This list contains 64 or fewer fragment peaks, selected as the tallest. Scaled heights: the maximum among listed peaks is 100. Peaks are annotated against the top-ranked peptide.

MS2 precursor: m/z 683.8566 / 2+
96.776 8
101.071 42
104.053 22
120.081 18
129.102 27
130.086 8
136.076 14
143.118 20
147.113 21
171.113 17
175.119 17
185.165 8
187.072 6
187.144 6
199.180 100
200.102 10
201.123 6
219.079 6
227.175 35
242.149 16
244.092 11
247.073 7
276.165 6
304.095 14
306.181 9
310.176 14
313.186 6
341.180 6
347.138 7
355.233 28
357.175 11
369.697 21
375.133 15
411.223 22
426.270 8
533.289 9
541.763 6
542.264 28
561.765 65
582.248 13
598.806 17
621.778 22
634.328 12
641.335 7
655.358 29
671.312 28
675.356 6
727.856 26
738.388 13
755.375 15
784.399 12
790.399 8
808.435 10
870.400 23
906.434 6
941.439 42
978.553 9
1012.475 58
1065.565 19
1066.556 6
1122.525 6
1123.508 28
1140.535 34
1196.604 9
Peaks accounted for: 147.11 y1 +K, 310.18 y2 +Y, 411.22 y3 +T, 542.26 y4 +M, 641.34 y5 +V, 755.38 y6 +N, 870.40 y7 +D, 941.44 y8 +A, 1012.48 y9 +A, 1140.54 y10 +Q, 227.18 b2 +LI, 355.23 b3 +Q, 426.27 b4 +A, 129.10 y1-H2O, 130.09 y1-NH3, 1122.53 y10-H2O, 1123.51 y10-NH3, 561.77 y10-H2O++, 199.18 a2, 187.07 internal-AD, 200.10 internal-QA, 242.15 internal-IQ, 313.19 internal-IQA, 101.07 immonium Q, 104.05 immonium M, 136.08 immonium Y
Best hit: LIQAADNVMTYK
Reliability: almost certain, 99%
Lower-ranked matches: n/a
PTMs: none; Calculated monoisotopic mass: 1365.6962 Da; Mass error: +1.8 ppm; Share of listed intensity explained: 59%; Backbone bonds with an ion: 10 of 11; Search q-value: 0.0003; Observed mass: 1365.699 Da

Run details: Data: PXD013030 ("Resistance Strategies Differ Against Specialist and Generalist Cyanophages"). The sample: organism: Synechococcus; treatment: cyanophage infection. Cleaved with trypsin. MS instrument: Q Exactive | fragmentation: HCD.